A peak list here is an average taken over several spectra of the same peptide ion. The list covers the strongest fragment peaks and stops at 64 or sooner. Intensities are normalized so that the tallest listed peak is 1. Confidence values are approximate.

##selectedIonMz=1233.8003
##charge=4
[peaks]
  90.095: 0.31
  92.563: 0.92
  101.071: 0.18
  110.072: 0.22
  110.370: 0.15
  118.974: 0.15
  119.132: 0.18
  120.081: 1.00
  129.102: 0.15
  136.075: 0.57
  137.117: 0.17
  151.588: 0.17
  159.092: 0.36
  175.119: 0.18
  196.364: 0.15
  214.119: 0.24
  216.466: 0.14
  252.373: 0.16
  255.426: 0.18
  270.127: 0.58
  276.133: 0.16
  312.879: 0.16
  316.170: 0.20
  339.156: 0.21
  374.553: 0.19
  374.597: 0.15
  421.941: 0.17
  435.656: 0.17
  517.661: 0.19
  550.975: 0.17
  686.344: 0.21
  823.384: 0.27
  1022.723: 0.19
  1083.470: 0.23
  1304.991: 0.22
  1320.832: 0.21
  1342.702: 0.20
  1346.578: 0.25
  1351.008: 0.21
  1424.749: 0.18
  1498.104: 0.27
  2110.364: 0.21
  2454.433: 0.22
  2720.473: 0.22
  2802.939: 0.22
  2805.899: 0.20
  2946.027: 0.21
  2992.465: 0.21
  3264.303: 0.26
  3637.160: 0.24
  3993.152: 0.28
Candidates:
1. FQDVGSFDYGRNYGVVYDVTSWTDVLPEFGGDTYGSDNFMQQR, probability 60%
Annotated peaks: Q immonium (101.071), F immonium (120.081), Y immonium (136.075), W immonium (159.092), y1 (175.119), b2 (276.133), y6 (823.384), y11 (1346.578)

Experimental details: Derived from Escherichia coli. Fragmented using HCD.